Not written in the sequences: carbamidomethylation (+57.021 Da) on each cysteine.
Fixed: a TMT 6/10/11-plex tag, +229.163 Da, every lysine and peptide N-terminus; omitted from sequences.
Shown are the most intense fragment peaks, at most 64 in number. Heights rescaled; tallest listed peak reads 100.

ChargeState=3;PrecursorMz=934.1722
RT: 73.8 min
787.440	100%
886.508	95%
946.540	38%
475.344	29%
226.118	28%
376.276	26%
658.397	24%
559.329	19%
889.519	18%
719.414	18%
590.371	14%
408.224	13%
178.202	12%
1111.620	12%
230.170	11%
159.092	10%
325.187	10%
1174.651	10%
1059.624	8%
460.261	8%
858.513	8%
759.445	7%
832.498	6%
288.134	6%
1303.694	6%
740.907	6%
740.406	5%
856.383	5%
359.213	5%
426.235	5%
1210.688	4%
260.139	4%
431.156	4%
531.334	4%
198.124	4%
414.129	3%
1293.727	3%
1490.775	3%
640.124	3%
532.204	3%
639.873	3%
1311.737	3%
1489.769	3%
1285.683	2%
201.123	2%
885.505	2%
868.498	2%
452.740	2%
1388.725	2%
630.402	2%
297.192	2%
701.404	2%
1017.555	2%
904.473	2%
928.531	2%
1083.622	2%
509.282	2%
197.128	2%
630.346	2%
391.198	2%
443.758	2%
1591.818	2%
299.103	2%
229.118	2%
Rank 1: ETVVEVPQVTWEDIGGLEDVK
Assignment confidence: confident, 99%
Next best: none found
Mods: only the fixed ones
Intensity explained: 89%
Backbone bonds with an ion: 19 of 20
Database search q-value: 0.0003
Species: Mus musculus
Order taken from the database: P7-Q8
Labelled peaks: 376.276: y1 | 475.344: y2 | 590.371: y3 | 719.414: y4 | 832.498: y5 | 889.519: y6 | 946.540: y7 | 1059.624: y8 | 1174.651: y9 | 1303.694: y10 | 1489.769: y11 | 359.213: b1 | 460.261: b2 | 559.329: b3 | 658.397: b4 | 787.440: b5 | 886.508: b6 | 1111.620: b8 | 1210.688: b9 | 1311.737: b10 | 701.404: y4-18 | 928.531: y7-18 | 1285.683: y10-18 | 868.498: b6-18 | 1293.727: b10-18 | 531.334: a3 | 630.402: a4 | 759.445: a5 | 858.513: a6 | 1083.622: a8 | 197.128: int VP | 198.124: int PQ-28 | 201.123: int TV | 226.118: int PQ | 229.118: int VE | 260.139: int TW-28 | 288.134: int TW | 325.187: int VPQ | 426.235: int PQVT | 431.156: int WED | 532.204: int TWED | 159.092: immonium W | 230.170: tag ion | 1490.775: y11 isotope

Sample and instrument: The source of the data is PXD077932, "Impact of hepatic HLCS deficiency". The biological source of the sample is Mus musculus. The sample: run type: fraction series; material: liver; genotype: Hlcs floxed; time: 24 h fasted; tmt mix: eGFP-injected control and iCre-injected Hlcs liver knockout; fraction: 14. Proteolysis was carried out with trypsin. How were the spectra acquired? On Orbitrap Fusion Lumos, using HCD.